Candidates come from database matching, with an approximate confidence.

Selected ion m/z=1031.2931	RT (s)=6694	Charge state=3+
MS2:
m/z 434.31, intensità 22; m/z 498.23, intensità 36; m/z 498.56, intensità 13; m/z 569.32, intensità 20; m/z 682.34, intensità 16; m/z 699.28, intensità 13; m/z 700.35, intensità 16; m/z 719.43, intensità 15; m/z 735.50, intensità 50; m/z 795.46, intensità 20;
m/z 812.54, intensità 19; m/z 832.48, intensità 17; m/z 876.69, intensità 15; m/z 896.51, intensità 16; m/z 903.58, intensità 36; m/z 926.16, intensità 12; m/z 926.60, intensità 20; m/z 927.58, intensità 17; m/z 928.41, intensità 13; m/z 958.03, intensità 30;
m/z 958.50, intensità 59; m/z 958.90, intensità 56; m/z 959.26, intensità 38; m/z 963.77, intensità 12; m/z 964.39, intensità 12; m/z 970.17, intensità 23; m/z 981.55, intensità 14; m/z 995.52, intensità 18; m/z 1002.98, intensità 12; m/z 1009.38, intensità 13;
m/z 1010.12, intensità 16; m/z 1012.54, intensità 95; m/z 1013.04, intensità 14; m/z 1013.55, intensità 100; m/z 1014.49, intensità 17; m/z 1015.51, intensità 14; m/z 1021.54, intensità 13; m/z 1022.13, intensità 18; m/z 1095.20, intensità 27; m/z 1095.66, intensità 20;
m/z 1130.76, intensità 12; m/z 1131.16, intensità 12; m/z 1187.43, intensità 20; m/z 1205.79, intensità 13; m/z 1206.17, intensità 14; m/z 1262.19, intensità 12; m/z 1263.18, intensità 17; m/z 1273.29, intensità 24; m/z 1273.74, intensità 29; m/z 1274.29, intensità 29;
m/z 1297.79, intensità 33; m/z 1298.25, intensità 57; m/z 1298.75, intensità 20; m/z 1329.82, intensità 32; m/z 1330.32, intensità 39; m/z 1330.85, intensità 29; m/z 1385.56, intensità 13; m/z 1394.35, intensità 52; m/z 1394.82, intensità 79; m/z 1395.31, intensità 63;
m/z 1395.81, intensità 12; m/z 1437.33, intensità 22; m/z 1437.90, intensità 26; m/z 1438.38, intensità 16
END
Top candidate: (itraq8)-EITALAPSTMK(itraq8)IK(itraq8)IIAPPER (confidence 0.99)
Chemical formula: C119[13C]21H243N34[15N]3O37S | Monoisotopic mass: 3090.8607 Da | Mass error: -1.0 ppm | Cleavages seen: 11 of 19 | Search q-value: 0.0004 | Neutral mass: 3090.857 Da
Matched peaks: 1394.82: b18(2+); 1298.25: b16(2+); 498.23: y4; 903.58: b6; 1329.82: y19(2+); 1273.74: y18(2+); 1095.20: y14(2+); 434.31: b1; 1187.43: y16(2+); 795.46: y7; 569.32: y5; 832.48: b5; 682.34: y6; 719.43: b4; 876.69: b11(2+); 1206.17: b14(2+); 1262.19: b15(2+); 1130.76: y15(2+)

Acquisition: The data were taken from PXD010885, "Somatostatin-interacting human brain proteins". The sample comes from Homo sapiens. Recorded for this sample: material: brain frontal lobe extract; clinical group: non-dementia postmortem; extract: streptavidin affinity capture eluate with biotinylated somatostatin peptide baits; mixed baits: SST28, SST14, SST14Δ7–10 control. Proteins were cut into peptides with trypsin. These are CID spectra acquired on Orbitrap Fusion ETD. Fragment tolerance: 0.5 m/z.